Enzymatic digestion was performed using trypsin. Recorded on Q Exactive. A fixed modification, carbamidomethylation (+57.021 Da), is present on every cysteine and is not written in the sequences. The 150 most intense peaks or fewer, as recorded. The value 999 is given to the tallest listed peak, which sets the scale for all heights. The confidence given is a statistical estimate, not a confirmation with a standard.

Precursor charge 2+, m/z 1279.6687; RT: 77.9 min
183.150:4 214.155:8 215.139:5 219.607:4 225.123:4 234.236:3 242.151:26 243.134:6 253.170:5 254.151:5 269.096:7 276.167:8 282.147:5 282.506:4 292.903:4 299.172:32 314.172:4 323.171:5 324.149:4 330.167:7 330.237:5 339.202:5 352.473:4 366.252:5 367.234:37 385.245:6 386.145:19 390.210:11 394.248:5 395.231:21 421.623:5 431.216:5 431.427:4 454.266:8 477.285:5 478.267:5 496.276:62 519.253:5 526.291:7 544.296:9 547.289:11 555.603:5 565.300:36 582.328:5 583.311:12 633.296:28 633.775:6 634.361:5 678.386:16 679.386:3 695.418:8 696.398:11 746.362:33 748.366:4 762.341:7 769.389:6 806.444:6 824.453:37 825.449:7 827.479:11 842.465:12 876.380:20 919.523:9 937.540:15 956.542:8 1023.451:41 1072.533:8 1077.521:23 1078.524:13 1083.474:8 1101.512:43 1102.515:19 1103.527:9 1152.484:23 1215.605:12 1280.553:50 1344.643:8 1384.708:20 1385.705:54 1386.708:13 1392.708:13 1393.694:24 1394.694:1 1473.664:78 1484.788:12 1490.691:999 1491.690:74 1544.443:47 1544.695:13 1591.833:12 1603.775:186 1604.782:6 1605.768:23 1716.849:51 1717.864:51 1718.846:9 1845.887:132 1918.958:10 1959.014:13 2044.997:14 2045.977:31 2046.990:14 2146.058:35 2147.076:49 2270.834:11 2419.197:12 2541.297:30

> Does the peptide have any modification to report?
Nope.

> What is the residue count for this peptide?
22 amino acid residues.

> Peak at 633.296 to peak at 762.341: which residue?
For a gap of 129.045, the match is glutamate (E), with residue mass 129.043.

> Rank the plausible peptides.
1. QLGITSLELLPIQEFNENENTR - fairly high

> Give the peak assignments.
1490.691 → y12
1603.775 → y13
1845.887 → y15
1473.664 → y12-NH3
1491.690 → y12 M+1
496.276 → b5-NH3
1717.864 → y14 M+1
1716.849 → y14
1023.451 → y8
824.453 → b8-H2O
299.172 → b3
633.296 → y5
242.151 → b2
1152.484 → y9
395.231 → b4-NH3
876.380 → y7
937.540 → b9-H2O
583.311 → b6-NH3
842.465 → b8
390.210 → y3
696.398 → b7-NH3
695.418 → b7-H2O
214.155 → a2
276.167 → y2
330.167 → SLE internal
762.341 → y6
1604.782 → y13 M+1
243.134 → LE internal
385.245 → LGIT internal
519.253 → y4
582.328 → b6-H2O
215.139 → IT internal
431.216 → TSLE internal
339.202 → PIQ internal
282.147 → b3-NH3
394.248 → b4-H2O
225.123 → b2-NH3